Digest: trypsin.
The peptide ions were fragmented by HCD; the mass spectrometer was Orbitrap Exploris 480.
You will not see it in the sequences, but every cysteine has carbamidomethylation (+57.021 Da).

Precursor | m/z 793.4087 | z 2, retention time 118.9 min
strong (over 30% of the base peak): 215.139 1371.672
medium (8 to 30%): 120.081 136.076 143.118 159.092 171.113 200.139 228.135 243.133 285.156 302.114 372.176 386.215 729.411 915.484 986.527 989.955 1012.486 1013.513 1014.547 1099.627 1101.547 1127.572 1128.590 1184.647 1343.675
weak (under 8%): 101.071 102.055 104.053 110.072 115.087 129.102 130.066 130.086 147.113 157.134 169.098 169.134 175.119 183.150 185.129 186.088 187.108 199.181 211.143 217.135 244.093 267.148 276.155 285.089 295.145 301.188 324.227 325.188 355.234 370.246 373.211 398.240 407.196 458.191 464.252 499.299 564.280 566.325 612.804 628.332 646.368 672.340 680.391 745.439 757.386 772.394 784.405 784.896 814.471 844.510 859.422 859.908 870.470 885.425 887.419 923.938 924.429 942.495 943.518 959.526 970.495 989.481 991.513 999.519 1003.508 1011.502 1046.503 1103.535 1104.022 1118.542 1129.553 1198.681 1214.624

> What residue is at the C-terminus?
Valine, symbol V.

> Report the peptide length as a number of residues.
Length: 13 residues.

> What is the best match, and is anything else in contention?
#1 LEELDAWRNPFPV	99%

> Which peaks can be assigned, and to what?
y2 = 215.139, b11 = 1371.672, b2 = 243.133, y11 = 1343.675, y9 = 1101.547, b8 = 1013.513, b3 = 372.176, y8 = 986.527, Imm-W = 159.092, y6 = 729.411, y7 = 915.484, Imm-F = 120.081, b9^2 = 564.280, y10 = 1214.624, y11^2 = 672.340, Imm-E = 102.055, prec-17^2 = 784.896, prec-18^2 = 784.405, b10^2 = 612.804

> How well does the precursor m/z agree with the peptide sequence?
The mass error is +5.8 ppm, as the calculated m/z is 793.4041.

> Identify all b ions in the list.
b2, b3, b8, b9, b10 and b11.